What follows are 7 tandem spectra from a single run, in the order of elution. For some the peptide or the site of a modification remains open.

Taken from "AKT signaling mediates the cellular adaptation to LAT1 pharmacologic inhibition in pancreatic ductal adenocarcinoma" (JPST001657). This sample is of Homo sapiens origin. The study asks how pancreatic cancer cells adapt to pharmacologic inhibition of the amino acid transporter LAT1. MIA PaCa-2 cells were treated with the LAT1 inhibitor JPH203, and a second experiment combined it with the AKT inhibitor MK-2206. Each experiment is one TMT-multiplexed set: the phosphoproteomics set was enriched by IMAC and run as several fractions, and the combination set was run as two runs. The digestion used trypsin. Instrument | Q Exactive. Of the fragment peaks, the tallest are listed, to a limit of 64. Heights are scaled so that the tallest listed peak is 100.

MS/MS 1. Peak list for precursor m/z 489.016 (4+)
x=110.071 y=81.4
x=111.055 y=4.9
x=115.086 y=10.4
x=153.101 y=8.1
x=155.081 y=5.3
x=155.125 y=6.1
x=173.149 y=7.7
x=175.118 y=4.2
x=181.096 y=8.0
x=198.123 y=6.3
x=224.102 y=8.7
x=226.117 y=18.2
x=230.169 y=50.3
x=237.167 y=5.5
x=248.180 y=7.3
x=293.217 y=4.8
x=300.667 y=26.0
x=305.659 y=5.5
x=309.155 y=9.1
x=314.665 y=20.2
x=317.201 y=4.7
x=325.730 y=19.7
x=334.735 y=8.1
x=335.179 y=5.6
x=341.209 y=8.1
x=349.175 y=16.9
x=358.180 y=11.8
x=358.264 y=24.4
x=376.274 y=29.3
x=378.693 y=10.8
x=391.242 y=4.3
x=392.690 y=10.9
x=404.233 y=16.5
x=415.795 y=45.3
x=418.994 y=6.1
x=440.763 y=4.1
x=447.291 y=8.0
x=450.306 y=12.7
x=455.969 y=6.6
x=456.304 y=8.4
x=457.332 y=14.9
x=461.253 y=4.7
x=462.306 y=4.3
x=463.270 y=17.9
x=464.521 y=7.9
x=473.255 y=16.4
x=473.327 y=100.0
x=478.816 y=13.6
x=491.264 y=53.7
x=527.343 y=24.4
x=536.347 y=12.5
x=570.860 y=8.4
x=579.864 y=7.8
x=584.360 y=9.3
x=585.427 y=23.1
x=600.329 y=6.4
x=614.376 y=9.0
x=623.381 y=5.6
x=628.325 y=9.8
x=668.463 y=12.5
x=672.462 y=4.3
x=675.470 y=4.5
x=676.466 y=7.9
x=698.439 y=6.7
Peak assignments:
376.274 y(1)
415.795 y(3)++
317.201 b(1)
404.233 b(2)
491.264 b(3)
628.325 b(4)
314.665 b(4)++
358.180 b(5)++
358.264 y(1)-H2O
450.306 y(4)-H3PO4++
478.816 y(5)-H3PO4++
527.343 y(6)-H3PO4++
570.860 y(7)-H3PO4++
614.376 y(8)-H3PO4++
473.255 b(3)-H2O
305.659 b(4)-H2O++
349.175 b(5)-H2O++
392.690 b(6)-H2O++
463.270 a(3)
600.329 a(4)
464.521 precursor-H3PO4++++
155.081 int(PG)
110.071 imm H
230.169 intact tag
Peptide: (tmt)-SSSHSSPGS(ph)PK(tmt)K(tmt) (prob. 75%) or (tmt)-SSSHSS(ph)PGSPK(tmt)K(tmt) (prob. 15%) or (tmt)-SSSHS(ph)SPGSPK(tmt)K(tmt) (prob. 5%)

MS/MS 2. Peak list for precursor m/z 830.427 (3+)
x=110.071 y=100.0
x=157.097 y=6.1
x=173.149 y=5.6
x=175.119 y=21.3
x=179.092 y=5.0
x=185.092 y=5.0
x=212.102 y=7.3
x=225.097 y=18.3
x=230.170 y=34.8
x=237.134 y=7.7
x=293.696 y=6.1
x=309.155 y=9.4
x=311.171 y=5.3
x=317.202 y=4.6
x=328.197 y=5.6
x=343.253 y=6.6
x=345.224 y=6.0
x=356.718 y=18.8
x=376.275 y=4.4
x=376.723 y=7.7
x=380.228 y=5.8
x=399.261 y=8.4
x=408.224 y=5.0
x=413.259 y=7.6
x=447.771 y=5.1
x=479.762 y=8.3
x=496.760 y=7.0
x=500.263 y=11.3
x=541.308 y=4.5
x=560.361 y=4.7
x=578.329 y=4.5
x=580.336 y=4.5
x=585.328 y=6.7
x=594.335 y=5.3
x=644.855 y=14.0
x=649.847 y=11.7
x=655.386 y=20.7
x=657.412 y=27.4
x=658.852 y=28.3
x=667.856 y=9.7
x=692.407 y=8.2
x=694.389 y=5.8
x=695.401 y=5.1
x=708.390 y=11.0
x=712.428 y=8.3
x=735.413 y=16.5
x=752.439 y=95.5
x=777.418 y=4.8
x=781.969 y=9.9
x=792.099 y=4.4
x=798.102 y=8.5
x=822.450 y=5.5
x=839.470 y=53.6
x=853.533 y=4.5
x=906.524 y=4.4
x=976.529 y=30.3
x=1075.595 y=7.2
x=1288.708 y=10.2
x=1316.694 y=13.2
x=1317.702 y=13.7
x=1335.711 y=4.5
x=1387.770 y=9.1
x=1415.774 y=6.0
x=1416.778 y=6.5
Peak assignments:
175.119 y(1)
345.224 y(3)
655.386 y(6)
328.197 y(6)++
752.439 y(7)
376.723 y(7)++
839.470 y(8)
976.529 y(9)
1075.595 y(10)
343.253 b(1)
293.696 b(3)++
541.308 y(5)-NH3
735.413 y(7)-NH3
822.450 y(8)-NH3
479.762 y(9)-H2O++
712.428 b(5)-H3PO4
356.718 b(5)-H3PO4++
413.259 b(6)-H3PO4++
496.760 b(7)-H2O++
594.335 b(10)-H3PO4++
1316.694 b(11)-H3PO4
658.852 b(11)-H3PO4++
1415.774 b(12)-H3PO4
708.390 b(12)-H3PO4++
157.097 int(VG)
185.092 int(SP)
212.102 int(PN)
225.097 int(HS)
237.134 int(VH)
309.155 int(PPN)
311.171 int(PNV)
408.224 int(PPNV)
578.329 int(PPNVGL)
110.071 imm H
230.170 intact tag
1317.702 b(11)-H3PO4 isotope
1416.778 b(12)-H3PO4 isotope
Peptide: (tmt)-LSRGS(ph)ISSTSEVHSPPNVGLR (prob. 85%) or (tmt)-LS(ph)RGSISSTSEVHSPPNVGLR (prob. 15%)
Mods: a TMT 6/10/11-plex tag on the N-terminus and phosphorylation on S5
Theoretical neutral mass: 2488.2638 Da
Backbone bonds with an ion: 9 of 20
Stretches of unproven order: S2-R3, G4-E11, P16-V18, G19-L20

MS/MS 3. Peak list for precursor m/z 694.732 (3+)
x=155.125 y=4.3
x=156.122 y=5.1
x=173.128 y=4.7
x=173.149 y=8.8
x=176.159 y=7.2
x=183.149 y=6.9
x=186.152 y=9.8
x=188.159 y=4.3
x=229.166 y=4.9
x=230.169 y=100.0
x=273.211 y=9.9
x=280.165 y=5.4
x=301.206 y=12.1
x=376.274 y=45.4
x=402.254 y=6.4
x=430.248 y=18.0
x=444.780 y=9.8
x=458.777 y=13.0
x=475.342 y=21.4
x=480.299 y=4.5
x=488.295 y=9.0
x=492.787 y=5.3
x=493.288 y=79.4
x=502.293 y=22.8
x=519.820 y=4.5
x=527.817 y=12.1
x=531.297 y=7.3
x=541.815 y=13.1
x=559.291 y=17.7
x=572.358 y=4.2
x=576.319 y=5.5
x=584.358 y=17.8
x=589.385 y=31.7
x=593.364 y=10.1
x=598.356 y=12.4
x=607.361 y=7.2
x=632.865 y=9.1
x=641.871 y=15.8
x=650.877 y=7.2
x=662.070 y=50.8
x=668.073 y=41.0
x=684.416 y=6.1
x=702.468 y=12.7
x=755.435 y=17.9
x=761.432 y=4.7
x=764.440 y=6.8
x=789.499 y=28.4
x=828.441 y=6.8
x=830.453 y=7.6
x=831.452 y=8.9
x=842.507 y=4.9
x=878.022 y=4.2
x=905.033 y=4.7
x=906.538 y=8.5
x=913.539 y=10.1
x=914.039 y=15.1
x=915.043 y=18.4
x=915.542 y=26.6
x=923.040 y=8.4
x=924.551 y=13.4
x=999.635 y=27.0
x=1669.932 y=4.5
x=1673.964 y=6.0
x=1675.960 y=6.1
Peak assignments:
376.274 y(1)
475.342 y(2)
589.385 y(3)
702.468 y(4)
789.499 y(5)
999.635 y(7)
301.206 b(1)
430.248 b(2)
559.291 b(3)
458.777 b(4)++
572.358 y(3)-NH3
842.507 y(11)-H3PO4++
493.288 b(5)-H3PO4++
541.815 b(6)-H3PO4++
598.356 b(7)-H3PO4++
641.871 b(8)-H3PO4++
755.435 b(10)-H3PO4++
273.211 a(1)
402.254 a(2)
531.297 a(3)
662.070 precursor-H3PO4+++
230.169 intact tag
Peptide: (tmt)-AEEK(tmt)S(ph)PISINVK(tmt) (prob. 99%)
Mods: a TMT 6/10/11-plex tag on the N-terminus, a TMT 6/10/11-plex tag on K4, phosphorylation on S5 and a TMT 6/10/11-plex tag on K12
Theoretical neutral mass: 2081.1742 Da
Backbone bonds with an ion: 10 of 11
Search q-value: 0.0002
Stretches of unproven order: P6-I7

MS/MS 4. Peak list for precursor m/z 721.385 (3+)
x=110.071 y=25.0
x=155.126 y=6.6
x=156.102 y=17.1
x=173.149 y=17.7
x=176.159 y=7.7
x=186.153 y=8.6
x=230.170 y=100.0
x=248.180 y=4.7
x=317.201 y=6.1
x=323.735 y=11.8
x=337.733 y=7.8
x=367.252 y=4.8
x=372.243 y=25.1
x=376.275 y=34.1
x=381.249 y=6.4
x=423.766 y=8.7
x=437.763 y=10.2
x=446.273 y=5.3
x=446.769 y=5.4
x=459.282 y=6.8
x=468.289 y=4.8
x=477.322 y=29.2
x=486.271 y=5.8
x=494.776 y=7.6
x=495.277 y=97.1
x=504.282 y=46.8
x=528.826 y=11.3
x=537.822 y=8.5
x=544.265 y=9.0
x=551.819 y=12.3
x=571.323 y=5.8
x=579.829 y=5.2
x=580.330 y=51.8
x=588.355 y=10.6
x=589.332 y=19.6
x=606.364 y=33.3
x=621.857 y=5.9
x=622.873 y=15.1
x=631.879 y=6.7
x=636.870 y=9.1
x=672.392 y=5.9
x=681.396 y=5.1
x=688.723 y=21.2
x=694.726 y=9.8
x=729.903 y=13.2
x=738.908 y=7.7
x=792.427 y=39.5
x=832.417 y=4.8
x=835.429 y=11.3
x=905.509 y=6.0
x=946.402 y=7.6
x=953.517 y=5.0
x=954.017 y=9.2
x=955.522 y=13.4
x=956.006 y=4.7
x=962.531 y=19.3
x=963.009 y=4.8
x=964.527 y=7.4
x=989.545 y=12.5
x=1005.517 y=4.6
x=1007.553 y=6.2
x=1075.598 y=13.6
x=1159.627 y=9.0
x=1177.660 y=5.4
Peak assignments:
376.275 y(1)
477.322 y(2)
606.364 y(3)
792.427 y(5)
905.509 y(6)
962.531 y(7)
317.201 b(1)
337.733 b(2)++
544.265 b(5)++
588.355 y(3)-H2O
589.332 y(3)-NH3
372.243 b(3)-H3PO4++
437.763 b(4)-H3PO4++
989.545 b(5)-H3PO4
495.277 b(5)-H3PO4++
551.819 b(6)-H3PO4++
580.330 b(7)-H3PO4++
636.870 b(8)-H3PO4++
672.392 b(9)-H3PO4++
729.903 b(10)-H3PO4++
688.723 precursor-H3PO4+++
230.170 intact tag
Peptide: (tmt)-SK(tmt)S(ph)MDLGIADETK(tmt) (prob. 98%)
Mods: a TMT 6/10/11-plex tag on the N-terminus, a TMT 6/10/11-plex tag on K2, phosphorylation on S3 and a TMT 6/10/11-plex tag on K13
Theoretical neutral mass: 2161.1310 Da
Backbone bonds with an ion: 9 of 12
Stretches of unproven order: S3-D5, A9-D10

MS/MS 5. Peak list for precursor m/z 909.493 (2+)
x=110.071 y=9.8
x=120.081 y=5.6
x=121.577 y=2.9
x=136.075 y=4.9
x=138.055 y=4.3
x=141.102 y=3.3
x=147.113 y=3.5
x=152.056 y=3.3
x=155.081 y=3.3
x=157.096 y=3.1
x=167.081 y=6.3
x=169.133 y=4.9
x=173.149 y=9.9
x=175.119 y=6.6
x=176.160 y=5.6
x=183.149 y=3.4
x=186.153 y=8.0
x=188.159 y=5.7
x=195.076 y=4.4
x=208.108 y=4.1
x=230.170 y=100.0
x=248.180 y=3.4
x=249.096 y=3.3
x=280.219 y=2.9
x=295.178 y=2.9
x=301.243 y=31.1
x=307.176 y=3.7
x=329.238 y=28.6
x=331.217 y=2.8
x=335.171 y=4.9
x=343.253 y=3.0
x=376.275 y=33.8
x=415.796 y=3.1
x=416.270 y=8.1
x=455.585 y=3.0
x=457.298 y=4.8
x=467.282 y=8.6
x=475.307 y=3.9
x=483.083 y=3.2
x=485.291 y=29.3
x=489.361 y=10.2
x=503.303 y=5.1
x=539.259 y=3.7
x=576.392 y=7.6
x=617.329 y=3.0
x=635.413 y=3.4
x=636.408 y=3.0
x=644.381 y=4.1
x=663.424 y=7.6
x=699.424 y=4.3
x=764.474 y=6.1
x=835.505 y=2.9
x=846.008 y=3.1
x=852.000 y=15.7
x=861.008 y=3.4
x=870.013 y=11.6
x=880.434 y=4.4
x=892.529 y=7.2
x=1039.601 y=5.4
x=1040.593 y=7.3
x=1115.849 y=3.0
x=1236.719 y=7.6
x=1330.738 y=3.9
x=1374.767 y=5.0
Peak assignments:
376.275 y(1)
489.361 y(2)
576.392 y(3)
663.424 y(4)
764.474 y(5)
835.505 y(6)
892.529 y(7)
1039.601 y(8)
329.238 b(1)
416.270 b(2)
485.291 b(3)-H3PO4
301.243 a(1)
120.081 imm F
230.170 intact tag
Peptide: (tmt)-VSS(ph)PVFGATSSIK(tmt) (prob. 99%)
Mods: a TMT 6/10/11-plex tag on the N-terminus, phosphorylation on S3 and a TMT 6/10/11-plex tag on K13
Theoretical neutral mass: 1816.9742 Da
Backbone bonds with an ion: 10 of 12
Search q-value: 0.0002
Stretches of unproven order: S3-V5

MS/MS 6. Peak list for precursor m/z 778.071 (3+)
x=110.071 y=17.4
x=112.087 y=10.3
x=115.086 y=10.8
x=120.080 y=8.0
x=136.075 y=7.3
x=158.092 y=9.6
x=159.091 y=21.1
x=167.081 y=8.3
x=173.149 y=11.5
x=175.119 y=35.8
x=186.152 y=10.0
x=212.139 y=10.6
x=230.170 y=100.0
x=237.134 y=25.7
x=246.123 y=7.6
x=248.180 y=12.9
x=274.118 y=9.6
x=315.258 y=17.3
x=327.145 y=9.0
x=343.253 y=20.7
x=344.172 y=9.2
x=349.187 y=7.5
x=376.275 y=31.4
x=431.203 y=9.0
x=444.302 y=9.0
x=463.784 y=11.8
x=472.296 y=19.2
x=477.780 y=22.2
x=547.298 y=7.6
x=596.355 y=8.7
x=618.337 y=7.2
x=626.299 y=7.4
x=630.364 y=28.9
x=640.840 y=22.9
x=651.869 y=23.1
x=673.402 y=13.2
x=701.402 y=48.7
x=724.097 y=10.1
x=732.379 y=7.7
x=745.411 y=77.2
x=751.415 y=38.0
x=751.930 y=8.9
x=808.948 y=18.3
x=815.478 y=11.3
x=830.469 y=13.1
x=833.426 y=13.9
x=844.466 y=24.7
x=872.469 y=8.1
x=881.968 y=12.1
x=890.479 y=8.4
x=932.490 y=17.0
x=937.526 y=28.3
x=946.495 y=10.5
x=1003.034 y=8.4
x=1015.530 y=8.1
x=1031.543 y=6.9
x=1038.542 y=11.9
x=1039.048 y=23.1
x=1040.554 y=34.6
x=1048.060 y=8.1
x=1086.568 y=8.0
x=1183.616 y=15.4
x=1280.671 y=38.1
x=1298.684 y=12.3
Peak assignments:
175.119 y(1)
547.298 y(4)
618.337 y(5)
732.379 y(6)
833.426 y(7)
932.490 y(8)
343.253 b(1)
472.296 b(2)
630.364 b(4)
701.402 b(5)
477.780 b(7)++
158.092 y(1)-NH3
344.172 y(2)-NH3
431.203 y(3)-NH3
1015.530 y(9)-H3PO4
1086.568 y(10)-H3PO4
1183.616 y(11)-H3PO4
1280.671 y(12)-H3PO4
640.840 y(12)-H3PO4++
881.968 y(17)-H3PO4++
946.495 y(18)-H3PO4++
937.526 b(7)-NH3
651.869 b(11)-H3PO4++
751.930 b(13)-H3PO4++
808.948 b(14)-H3PO4++
844.466 b(15)-H3PO4++
315.258 a(1)
444.302 a(2)
745.411 precursor-H3PO4+++
246.123 int(SW-CO)
274.118 int(SW)
112.087 imm R-NH3
159.091 imm W
230.170 intact tag
Peptide: (tmt)-LETGAPRPPAT(ph)VTNAVSWR (prob. 99%)
Mods: a TMT 6/10/11-plex tag on the N-terminus and phosphorylation on T11
Theoretical neutral mass: 2331.1939 Da
Backbone bonds with an ion: 11 of 18
Stretches of unproven order: T3-G4, P6-R7, P8-T11, V16-W18

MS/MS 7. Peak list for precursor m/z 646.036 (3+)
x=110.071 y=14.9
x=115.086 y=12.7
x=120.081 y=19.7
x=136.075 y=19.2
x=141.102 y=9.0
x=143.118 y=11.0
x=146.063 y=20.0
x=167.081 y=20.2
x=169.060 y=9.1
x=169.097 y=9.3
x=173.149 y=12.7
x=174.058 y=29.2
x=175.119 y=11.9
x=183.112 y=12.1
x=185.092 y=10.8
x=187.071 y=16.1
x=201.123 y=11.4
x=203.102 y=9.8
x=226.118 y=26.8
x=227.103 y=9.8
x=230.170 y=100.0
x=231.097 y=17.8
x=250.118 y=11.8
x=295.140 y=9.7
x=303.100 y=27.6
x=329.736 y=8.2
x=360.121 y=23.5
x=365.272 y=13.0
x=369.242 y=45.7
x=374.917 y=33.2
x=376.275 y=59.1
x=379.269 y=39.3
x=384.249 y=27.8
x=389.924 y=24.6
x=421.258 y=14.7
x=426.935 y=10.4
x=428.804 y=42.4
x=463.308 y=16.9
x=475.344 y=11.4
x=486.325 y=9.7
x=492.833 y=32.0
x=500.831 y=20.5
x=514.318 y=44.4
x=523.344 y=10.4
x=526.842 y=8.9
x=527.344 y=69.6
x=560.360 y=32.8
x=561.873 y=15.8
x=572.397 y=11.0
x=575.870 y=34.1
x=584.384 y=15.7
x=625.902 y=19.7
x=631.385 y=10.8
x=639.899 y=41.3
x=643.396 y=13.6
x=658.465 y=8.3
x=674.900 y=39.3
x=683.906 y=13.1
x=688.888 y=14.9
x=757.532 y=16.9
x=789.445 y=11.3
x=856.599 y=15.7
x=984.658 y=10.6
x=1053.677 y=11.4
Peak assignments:
658.465 b(2)
329.736 b(2)++
757.532 b(3)
379.269 b(3)++
856.599 b(4)
428.804 b(4)++
984.658 b(5)
492.833 b(5)++
688.888 b(8)++
1053.677 b(6)-H3PO4
527.344 b(6)-H3PO4++
575.870 b(7)-H3PO4++
639.899 b(8)-H3PO4++
230.170 intact tag
Peptide: (tmt)-K(tmt)AVVQS(ph)PQVTEVL (prob. 98%)
Mods: a TMT 6/10/11-plex tag on the N-terminus, a TMT 6/10/11-plex tag on K1 and phosphorylation on S6
Theoretical neutral mass: 1935.0848 Da
Backbone bonds with an ion: 5 of 12
Stretches of unproven order: K1-A2, S6-Q8, V9-L13